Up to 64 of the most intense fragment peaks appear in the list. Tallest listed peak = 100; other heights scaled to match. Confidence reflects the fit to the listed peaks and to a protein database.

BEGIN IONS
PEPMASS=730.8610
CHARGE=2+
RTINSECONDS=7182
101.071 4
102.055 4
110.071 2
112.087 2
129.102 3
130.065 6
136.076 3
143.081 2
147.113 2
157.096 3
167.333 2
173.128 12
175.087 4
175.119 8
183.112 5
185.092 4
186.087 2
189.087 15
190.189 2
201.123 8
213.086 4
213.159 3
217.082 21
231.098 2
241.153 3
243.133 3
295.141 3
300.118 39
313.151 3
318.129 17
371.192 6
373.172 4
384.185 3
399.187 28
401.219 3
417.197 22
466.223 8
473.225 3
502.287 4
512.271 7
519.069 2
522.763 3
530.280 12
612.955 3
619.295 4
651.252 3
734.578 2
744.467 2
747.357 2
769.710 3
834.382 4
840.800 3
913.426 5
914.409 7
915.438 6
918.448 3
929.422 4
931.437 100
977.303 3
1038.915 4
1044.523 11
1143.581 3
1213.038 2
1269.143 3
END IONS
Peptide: SETVIPSQAGW(ox)NR
Confidence: 70%
Interpreted peaks:
| m/z | ion |
|---|---|
| 931.44 | y8 |
| 300.12 | b3-H2O |
| 399.19 | b4-H2O |
| 417.20 | b4 |
| 217.08 | b2 |
| 318.13 | b3 |
| 189.09 | a2 |
| 173.13 | internal TV-CO |
| 530.28 | b5 |
| 1044.52 | y9 |
| 201.12 | internal TV |
| 466.22 | y8²⁺ |
| 175.12 | y1 |
| 512.27 | b5-H2O |
| 914.41 | y8-NH3 |
| 913.43 | y8-H2O |
| 183.11 | internal TV-H2O |
| 102.06 | Imm-E |
| 619.30 | y5 |
| 834.38 | y7 |
| 101.07 | Imm-Q |
| 213.09 | internal ET-H2O |
| 185.09 | internal PS |
| 502.29 | a5 |
| 313.15 | internal PSQ |
| 1143.58 | y10 |
| 157.10 | internal PS-CO |
| 473.23 | y3-H2O |
| 384.19 | internal PSQA |
| 522.76 | y9²⁺ |
| 295.14 | internal PSQ-H2O |
| 213.16 | internal VI |
| 747.36 | y6 |
| 231.10 | internal ET |
| 112.09 | Imm-R-NH3 |

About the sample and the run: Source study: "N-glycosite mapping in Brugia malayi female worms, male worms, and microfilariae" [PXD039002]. Taxonomy: Brugia malayi. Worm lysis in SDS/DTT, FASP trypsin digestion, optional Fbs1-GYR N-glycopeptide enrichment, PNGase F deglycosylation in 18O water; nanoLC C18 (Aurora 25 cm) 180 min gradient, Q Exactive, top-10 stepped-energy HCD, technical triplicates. Sample conditions: material: whole worms; time: adult male; treatment: PNGase F deglycosylation in 18O water; extract: total tryptic peptides (no enrichment). Proteolysis: trypsin. Acquisition was done on Q Exactive.